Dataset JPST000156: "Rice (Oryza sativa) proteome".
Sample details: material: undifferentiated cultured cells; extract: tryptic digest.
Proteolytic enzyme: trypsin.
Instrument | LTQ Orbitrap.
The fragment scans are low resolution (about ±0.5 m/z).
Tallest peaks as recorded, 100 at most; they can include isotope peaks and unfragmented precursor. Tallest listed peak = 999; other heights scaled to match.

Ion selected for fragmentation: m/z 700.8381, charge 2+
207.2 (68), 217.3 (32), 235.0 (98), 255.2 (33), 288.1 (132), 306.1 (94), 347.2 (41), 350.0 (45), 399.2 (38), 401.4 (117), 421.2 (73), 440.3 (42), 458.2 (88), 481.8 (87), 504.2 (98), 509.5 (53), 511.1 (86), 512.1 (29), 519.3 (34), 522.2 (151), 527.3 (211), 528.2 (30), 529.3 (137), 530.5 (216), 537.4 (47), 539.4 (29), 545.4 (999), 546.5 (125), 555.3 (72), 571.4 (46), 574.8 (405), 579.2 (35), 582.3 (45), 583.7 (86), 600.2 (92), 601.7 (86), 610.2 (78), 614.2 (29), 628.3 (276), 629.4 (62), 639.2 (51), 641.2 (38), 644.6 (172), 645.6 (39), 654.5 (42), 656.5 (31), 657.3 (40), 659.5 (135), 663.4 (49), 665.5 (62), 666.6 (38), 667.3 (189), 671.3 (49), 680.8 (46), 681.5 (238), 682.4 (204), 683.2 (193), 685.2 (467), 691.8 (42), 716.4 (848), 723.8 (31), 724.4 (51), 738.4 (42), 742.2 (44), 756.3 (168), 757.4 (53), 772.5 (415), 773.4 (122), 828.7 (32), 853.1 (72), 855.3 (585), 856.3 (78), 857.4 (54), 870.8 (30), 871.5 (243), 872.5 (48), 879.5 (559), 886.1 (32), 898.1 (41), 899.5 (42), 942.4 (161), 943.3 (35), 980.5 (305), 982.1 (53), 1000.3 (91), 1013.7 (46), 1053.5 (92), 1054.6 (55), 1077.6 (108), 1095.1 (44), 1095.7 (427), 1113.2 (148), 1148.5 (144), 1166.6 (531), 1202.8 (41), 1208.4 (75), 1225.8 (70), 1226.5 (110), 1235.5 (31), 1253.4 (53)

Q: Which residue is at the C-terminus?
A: Arginine, symbol R.

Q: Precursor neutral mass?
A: The expression (m/z − 1.00728) × 2 evaluates to 1399.662 Da.

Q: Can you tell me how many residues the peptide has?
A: 12 residues in total.

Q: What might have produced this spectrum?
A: {"AYADTYGEELLR": "99%"}

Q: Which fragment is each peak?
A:
401.4	y(3)
530.5	y(4)
659.5	y(5)
716.4	y(6)
879.5	y(7)
980.5	y(8)
1095.7	y(9)
1166.6	y(10)
583.7	y(10)++
235.0	b(2)
306.1	b(3)
421.2	b(4)
522.2	b(5)
685.2	b(6)
742.2	b(7)
871.5	b(8)
1000.3	b(9)
1113.2	b(10)
1226.5	b(11)
1077.6	y(9)-H2O
1148.5	y(10)-H2O
574.8	y(10)-H2O++
504.2	b(5)-H2O
667.3	b(6)-H2O
724.4	b(7)-H2O
207.2	a(2)
288.1	y(2) or b(3)-H2O
872.5	b(8) iso1

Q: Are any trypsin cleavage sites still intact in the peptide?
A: No missed sites.